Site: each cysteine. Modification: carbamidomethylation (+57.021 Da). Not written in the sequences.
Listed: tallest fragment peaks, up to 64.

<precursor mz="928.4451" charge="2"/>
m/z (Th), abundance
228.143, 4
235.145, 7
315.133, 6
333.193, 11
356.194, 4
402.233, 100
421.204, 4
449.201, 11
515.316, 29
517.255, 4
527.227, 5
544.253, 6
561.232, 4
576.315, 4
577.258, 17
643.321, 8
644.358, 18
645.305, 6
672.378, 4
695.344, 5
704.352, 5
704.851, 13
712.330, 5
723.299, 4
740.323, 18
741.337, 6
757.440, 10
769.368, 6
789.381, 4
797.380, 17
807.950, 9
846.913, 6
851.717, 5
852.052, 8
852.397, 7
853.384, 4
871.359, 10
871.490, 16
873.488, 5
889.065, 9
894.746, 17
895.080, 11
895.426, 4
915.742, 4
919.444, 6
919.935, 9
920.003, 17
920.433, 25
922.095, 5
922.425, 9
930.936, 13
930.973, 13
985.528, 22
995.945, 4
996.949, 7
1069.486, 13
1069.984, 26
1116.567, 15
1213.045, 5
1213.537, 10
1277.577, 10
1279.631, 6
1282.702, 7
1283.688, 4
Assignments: 402.233 [y4], 515.316 [y5 +L], 644.358 [y6 +E], 757.440 [y7 +I], 871.490 [y8 +N], 985.528 [y9 +N], 1116.567 [y10 +M], 1279.631 [y11 +Y], 704.352 [y12++ +Q], 797.380 [y14++ +GE], 846.913 [y15++ +V], 449.201 [b4], 577.258 [b5 +Q], 740.323 [b6 +Y], 871.359 [b7 +M], 695.344 [y12-H2O++], 723.299 [b6-NH3], 235.145 [a2], 421.204 [a4], 712.330 [a6], 919.444 [prec-H2O++], 919.935 [prec-NH3++]
Suggested sequence: YVGEQYMNNIELP[Oxidation]AAK
Assignment confidence: very strong
Intensity explained: 50%
Order taken from the database: G3-E4, P13-K16

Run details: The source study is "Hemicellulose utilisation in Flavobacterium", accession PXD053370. Sampled organism(s): Flavobacterium sp. F52. Recorded for this sample: material: whole cells; medium: minimal A medium with glucose. Protease used: trypsin. Source instrument: Orbitrap Fusion.